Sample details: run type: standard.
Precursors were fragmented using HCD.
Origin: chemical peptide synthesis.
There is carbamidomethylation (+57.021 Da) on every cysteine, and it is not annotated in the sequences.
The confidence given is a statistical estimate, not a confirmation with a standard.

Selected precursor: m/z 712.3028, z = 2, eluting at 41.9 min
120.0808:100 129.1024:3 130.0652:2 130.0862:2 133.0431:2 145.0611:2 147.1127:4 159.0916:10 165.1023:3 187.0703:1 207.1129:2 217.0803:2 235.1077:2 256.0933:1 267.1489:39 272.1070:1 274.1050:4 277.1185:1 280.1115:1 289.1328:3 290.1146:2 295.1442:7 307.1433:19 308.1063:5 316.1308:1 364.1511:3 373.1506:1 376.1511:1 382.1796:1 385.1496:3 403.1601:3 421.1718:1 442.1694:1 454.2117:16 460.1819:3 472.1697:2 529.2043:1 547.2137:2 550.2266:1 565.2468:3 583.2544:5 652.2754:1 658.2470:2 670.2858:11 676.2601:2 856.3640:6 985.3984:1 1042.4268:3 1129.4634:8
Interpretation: FFSGEWSEFCK
Confidence: 0.99
Matched intensity: 94%
Measured neutral mass: 1422.591 Da
Residues whose order the peaks leave open: G4-E5
Peak labels:
120.0808 100 imm(F)
129.1024 3 y1-H2O
130.0652 2 unknown
130.0862 2 y1-NH3
133.0431 2 imm(C(cam))
145.0611 2 int. SG
147.1127 4 y1
159.0916 10 imm(W)
165.1023 3 unknown
187.0703 1 int. GE
207.1129 2 int. FS-CO
217.0803 2 int. SE
235.1077 2 int. FS
256.0933 1 int. SGE-H2O
267.1489 39 a2
272.1070 1 unknown
274.1050 4 int. SGE
277.1185 1 int. EF
280.1115 1 int. FC-CO
289.1328 3 y2-H2O
290.1146 2 y2-NH3
295.1442 7 b2
307.1433 19 y2
308.1063 5 int. FC
316.1308 1 int. EW
364.1511 3 int. SEF
373.1506 1 int. GEW
376.1511 1 unknown
382.1796 1 b3
385.1496 3 int. EWS-H2O
403.1601 3 int. EWS
421.1718 1 int. FSGE
442.1694 1 unknown
454.2117 16 y3
460.1819 3 int. SGEW
472.1697 2 unknown
529.2043 1 unknown
547.2137 2 unknown
550.2266 1 b5-H2O
565.2468 3 y4-H2O
583.2544 5 y4
652.2754 1 y5-H2O
658.2470 2 unknown
670.2858 11 y5
676.2601 2 unknown
856.3640 6 y6
985.3984 1 unknown
1042.4268 3 y8
1129.4634 8 y9